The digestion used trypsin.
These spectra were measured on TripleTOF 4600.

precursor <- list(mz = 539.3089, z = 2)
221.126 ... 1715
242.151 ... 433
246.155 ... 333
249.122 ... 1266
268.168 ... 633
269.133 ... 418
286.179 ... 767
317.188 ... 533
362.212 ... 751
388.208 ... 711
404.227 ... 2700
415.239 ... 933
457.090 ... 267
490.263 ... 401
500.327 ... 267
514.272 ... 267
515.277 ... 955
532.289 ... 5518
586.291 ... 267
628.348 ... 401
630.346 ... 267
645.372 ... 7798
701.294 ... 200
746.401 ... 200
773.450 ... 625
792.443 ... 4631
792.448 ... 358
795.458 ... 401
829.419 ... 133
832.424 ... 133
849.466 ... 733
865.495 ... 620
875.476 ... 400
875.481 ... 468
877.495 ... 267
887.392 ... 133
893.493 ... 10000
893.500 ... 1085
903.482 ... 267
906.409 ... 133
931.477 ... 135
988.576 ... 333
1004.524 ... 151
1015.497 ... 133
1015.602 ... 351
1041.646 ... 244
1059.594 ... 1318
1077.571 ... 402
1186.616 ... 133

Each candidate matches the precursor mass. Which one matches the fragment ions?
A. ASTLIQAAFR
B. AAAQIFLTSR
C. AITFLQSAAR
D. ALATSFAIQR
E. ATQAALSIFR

The peptide is AITFLQSAAR (C).

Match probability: 0.99
Interpreted peaks: 893.493 -> y8; 645.372 -> y6; 532.289 -> y5; 792.443 -> y7; 404.227 -> y4; 415.239 -> b4-18; 286.179 -> b3; 362.212 -> int(ITF); 388.208 -> y7-17^2; 268.168 -> b3-18; 317.188 -> y3; 242.151 -> int(LQ); 628.348 -> y6-17; 875.476 -> y8-18; 246.155 -> y2; 988.576 -> y9-18; 514.272 -> y5-18; 903.482 -> b9